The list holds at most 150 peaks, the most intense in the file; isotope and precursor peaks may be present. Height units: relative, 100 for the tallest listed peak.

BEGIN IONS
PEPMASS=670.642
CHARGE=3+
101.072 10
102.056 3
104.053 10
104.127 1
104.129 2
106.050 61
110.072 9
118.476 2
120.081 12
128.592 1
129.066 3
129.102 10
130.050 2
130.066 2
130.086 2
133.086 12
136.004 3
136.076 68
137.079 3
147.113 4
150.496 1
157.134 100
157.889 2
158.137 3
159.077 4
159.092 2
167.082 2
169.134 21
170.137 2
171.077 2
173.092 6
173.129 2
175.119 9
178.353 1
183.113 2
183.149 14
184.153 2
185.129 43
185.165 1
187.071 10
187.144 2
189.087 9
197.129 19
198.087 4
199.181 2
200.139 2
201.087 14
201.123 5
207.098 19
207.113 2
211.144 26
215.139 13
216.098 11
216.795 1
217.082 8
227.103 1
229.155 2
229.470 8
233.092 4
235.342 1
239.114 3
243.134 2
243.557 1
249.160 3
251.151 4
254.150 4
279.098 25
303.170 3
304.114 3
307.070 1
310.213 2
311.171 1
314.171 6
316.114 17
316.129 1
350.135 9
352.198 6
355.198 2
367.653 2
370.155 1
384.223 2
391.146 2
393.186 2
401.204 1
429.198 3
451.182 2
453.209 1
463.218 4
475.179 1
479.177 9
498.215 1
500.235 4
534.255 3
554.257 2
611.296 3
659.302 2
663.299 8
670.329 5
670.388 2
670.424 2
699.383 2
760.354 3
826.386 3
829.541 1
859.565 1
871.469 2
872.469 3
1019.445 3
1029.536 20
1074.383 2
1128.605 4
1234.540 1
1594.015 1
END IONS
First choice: ALYDAELSQMQTHISDTS
Est. probability: 99%
Mods: none | Bonds covered: 10 of 17 | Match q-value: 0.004 | Observed mass: 2008.904 Da | Peptide ends: one end was not made by the enzyme | Order not shown by the fragments: A1-L2, Y3-D4, S8-Q9, M10-Q11, H13-D16
Peak labels:
ion	m/z
immonium Q	101.072
immonium E	102.056
immonium M	104.053
y_1	106.050
immonium H	110.072
immonium Y	136.076
immonium Y isotope	137.079
a_2	157.134
a_2 isotope	158.137
internal DA-CO	159.077
internal AE-CO	173.092
internal LS-CO	173.129
internal LS-H2O	183.113
b_2	185.129
internal DA	187.071
y_2-H2O	189.087
internal SQ-H2O	198.087
internal AE	201.087
internal LS	201.123
y_2	207.098
internal EL-CO	215.139
internal SQ	216.098
internal DT	217.082
internal TH	239.114
internal EL	243.134
internal HI	251.151
internal YD	279.098
y_3-H2O	304.114
internal AEL	314.171
internal DAE	316.114
internal YDA	350.135
internal THI	352.198
y_4-H2O	391.146
internal AELS	401.204
internal DAEL	429.198
internal HISD	453.209
b_4	463.218
internal YDAE	479.177
internal MQTH	498.215
b_5	534.255
y_6	659.302
b_6	663.299
y_7	760.354
y_9	1019.445
y_11	1234.540

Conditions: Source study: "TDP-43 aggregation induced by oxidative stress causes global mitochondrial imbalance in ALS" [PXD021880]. The material is from Mus musculus. Protein digestion was performed with trypsin. What were the spectra measured on? Q Exactive HF. Note that fragments of known charge are reported as if singly charged.